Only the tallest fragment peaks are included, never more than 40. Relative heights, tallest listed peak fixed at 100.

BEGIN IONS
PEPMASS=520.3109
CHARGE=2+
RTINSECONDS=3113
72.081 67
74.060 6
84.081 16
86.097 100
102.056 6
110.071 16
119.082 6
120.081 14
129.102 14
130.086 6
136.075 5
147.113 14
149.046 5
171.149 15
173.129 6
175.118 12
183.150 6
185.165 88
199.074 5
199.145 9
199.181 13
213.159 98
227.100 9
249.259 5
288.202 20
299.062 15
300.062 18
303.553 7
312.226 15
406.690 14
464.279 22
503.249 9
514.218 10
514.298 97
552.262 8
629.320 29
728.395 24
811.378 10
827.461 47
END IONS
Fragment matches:
  86.097 immonium L/I
  213.159 b2+
  514.298 y4+
  185.165 a2+
  72.081 immonium V
  827.461 y7+
  629.320 y5+
  728.395 y6+
  288.202 y2+
  312.226 b3+
  171.149 internal-VV-CO
  175.118 y1+
  227.100 internal-PE
  199.145 internal-VV
  102.056 immonium E
Best match: VLVVDPELR
Est. probability: 99%
Modified residues: none
Molecular formula: C47H82N12O14
Theoretical neutral mass: 1038.6073 Da
Precursor mass error: -0.1 ppm
Explained intensity: 72%
Cleavages seen: 6 of 8
Observed mass: 1038.607 Da

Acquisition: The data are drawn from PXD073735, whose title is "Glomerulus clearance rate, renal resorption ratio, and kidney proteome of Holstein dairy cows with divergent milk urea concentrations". The sample is from Bos taurus. Recorded for this sample: strain: German Holstein; material: kidney cortex and medulla; medium: total mixed ration, 15% crude protein. enzyme=trypsin. Spectra from Q Exactive HF.